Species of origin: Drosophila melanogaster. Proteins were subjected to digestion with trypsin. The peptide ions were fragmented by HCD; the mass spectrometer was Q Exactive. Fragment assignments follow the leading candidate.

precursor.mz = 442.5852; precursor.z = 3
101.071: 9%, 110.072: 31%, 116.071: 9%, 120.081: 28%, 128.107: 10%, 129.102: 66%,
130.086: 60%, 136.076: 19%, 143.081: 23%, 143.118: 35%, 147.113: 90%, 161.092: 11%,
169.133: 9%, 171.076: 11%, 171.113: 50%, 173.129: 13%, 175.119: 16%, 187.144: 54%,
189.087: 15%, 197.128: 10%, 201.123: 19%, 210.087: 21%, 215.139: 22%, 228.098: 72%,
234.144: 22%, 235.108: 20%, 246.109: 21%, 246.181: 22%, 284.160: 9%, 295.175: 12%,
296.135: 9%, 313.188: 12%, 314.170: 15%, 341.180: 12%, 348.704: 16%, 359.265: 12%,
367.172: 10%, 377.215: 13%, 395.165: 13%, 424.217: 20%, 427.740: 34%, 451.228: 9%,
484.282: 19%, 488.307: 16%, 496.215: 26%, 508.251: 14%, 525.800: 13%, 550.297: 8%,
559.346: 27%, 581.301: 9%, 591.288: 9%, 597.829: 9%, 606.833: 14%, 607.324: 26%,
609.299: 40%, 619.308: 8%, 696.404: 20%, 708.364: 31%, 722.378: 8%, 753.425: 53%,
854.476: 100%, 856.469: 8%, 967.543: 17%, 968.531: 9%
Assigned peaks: [(147.113, "y1 +K"), (246.181, "y2 +V"), (359.265, "y3 +L"), (488.307, "y4 +E"), (559.346, "y5 +A"), (696.404, "y6 +H"), (348.704, "y6++"), (753.425, "y7 +G"), (377.215, "y7++"), (854.476, "y8 +T"), (427.740, "y8++"), (484.282, "y9++ +I"), (606.833, "y12++ +GST"), (171.113, "b2 +LG"), (129.102, "y1-H2O"), (130.086, "y1-NH3"), (525.800, "y10-H2O++"), (597.829, "y12-H2O++"), (341.180, "b4-H2O"), (143.118, "a2"), (161.092, "internal ST-CO"), (171.076, "internal ST-H2O"), (187.144, "internal TI-CO"), (189.087, "internal ST"), (197.128, "internal TI-H2O"), (215.139, "internal TI"), (228.098, "internal GST-H2O"), (246.109, "internal GST"), (296.135, "internal TGH"), (314.170, "internal AEL"), (367.172, "internal TGHA"), (395.165, "internal GHAE"), (451.228, "internal HAEL"), (110.072, "imm(H)")]
Peptide candidates: {"LGSTITGHAELVK": 0.99}
Modified residues: none; Elemental formula: C58H100N16O19; Theoretical neutral mass: 1324.7351 Da; Error: -1.0 ppm; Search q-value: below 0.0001; Protein's organism: Drosophila melanogaster; Neutral mass: 1324.734 Da; Residues the ladder does not order: S3-T4